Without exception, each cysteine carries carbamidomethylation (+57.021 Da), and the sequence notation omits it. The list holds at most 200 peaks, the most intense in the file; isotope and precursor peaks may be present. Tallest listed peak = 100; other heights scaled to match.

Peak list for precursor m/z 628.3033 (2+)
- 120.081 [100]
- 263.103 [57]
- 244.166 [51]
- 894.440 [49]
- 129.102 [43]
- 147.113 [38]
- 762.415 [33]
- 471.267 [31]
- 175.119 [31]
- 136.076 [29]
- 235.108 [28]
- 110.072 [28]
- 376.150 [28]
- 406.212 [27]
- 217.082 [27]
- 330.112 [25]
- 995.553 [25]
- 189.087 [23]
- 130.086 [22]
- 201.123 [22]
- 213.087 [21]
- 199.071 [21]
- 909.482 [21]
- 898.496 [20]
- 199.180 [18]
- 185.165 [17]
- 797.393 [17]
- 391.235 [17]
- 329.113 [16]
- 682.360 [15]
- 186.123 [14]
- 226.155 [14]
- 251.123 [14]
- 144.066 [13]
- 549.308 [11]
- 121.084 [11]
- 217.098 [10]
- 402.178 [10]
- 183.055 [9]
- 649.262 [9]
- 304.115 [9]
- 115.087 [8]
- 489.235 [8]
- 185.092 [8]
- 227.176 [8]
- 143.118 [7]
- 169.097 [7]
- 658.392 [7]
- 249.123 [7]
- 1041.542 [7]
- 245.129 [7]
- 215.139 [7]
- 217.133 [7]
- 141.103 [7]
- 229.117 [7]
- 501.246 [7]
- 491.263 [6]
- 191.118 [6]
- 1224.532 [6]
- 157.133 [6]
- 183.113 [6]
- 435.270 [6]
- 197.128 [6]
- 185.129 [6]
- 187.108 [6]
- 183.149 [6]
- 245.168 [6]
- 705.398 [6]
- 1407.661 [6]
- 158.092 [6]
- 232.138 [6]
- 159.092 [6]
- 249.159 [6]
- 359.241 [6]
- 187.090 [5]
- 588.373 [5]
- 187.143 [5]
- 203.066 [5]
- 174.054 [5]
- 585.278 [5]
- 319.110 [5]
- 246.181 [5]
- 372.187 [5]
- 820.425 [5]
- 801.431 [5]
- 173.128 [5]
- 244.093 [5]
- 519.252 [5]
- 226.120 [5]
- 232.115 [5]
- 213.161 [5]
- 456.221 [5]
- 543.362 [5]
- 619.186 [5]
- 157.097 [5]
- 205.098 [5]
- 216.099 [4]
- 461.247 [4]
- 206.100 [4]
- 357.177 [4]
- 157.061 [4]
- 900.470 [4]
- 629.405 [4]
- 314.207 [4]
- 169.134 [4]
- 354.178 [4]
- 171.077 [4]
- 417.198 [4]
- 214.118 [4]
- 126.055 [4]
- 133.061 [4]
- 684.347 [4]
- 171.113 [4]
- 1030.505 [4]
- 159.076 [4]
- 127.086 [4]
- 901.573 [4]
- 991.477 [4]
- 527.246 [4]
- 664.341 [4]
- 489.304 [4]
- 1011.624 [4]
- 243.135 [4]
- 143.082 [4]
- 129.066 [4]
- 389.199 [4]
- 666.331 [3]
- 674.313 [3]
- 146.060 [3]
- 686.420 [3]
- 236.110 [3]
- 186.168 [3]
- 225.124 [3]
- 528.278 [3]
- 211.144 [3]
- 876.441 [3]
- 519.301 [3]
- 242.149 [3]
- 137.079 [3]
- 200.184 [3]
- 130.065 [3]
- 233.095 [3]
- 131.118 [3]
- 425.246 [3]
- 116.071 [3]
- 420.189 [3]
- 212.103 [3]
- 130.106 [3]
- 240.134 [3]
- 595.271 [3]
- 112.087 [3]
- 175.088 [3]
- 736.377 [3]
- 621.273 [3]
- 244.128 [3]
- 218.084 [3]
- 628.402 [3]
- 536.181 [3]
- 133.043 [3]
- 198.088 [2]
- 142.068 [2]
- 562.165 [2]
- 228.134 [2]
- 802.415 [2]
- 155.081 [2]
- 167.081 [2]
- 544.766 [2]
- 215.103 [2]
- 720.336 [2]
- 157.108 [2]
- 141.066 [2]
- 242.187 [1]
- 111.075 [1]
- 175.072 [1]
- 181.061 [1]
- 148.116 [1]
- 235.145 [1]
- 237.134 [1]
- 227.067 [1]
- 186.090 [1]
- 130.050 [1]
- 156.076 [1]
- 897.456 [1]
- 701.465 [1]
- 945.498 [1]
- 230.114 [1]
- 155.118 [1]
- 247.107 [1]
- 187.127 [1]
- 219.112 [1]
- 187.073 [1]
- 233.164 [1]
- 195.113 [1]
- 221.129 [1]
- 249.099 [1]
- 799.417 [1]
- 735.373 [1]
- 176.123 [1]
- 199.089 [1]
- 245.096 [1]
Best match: FDVPDYICVK
Reliability: 0.99
Chemical formula: C58H86N12O17S; Theoretical neutral mass: 1254.5955 Da; Error: -2.7 ppm; Backbone bonds with an ion: 8 of 9; Order taken from the database: F1-D2
Marked peaks:
mz,ion
120.081,immonium F
121.084,immonium F iso1
129.102,y1-H2O
130.086,y1-NH3
133.043,immonium C(cam)
136.076,immonium Y
137.079,immonium Y iso1
147.113,y1
148.116,y1 iso1
235.108,a2
236.110,a2 iso1
246.181,y2
263.103,b2
376.150,PDY internal
406.212,y3
489.235,PDYI internal
519.301,y4
649.262,PDYIC internal
682.360,y5
797.393,y6
894.440,y7

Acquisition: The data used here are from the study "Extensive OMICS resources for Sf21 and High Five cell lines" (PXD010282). Species listed for the study: Spodoptera frugiperda and Trichoplusia ni. Experimental condition: strain: Sf21; material: cells; extract: tryptic peptides, high pH reversed-phase prefractionated; method: MaxQuant Andromeda peak list, HCD FTMS. Protein cleavage by trypsin. Charge deconvolution was applied to those fragments whose charge was readable.